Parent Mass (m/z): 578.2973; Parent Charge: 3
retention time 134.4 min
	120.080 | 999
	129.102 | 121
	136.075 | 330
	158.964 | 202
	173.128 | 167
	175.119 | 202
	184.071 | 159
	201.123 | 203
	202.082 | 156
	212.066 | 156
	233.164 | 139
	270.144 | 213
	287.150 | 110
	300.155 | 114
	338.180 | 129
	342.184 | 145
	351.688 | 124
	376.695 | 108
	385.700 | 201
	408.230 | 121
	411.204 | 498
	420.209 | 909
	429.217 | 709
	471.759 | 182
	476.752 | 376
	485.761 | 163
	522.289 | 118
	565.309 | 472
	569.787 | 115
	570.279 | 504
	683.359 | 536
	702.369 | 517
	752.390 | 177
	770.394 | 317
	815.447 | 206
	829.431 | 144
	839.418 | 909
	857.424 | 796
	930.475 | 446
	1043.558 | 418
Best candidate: NNSNFILDLHNIYR, high
Mods: none
Monoisotopic mass: 1731.8693 Da
Precursor error: +0.5 ppm
Explained intensity: 34%
Bond coverage: 7 of 13
Protein: 3-hydroxy-3-methylglutaryl-coenzyme A reductase 2 (HMG2, P12684)
Neutral mass: 1731.870 Da
Order not fixed by the main ion series: N1-I6, N11-I12
Assigned peaks: y1 175.12 | y2 338.18 | y4 565.31 | y5 702.37 | y5++ 351.69 | y6 815.45 | y6++ 408.23 | y7 930.48 | y8 1043.56 | y8++ 522.29 | b2-NH3 212.07 | immonium F 120.08 | immonium Y 136.08

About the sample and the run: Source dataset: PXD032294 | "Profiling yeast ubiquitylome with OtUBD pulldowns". Sample organism: Saccharomyces cerevisiae. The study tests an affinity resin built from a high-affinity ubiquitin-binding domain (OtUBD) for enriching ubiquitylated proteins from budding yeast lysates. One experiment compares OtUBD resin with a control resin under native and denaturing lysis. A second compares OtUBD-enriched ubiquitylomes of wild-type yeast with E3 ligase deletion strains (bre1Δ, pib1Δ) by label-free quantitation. Recorded for this sample: material: whole cell lysate, affinity pulldown eluate; medium: YPD; time: mid-exponential phase. Proteins were proteolysed with trypsin. Recorded on Q Exactive.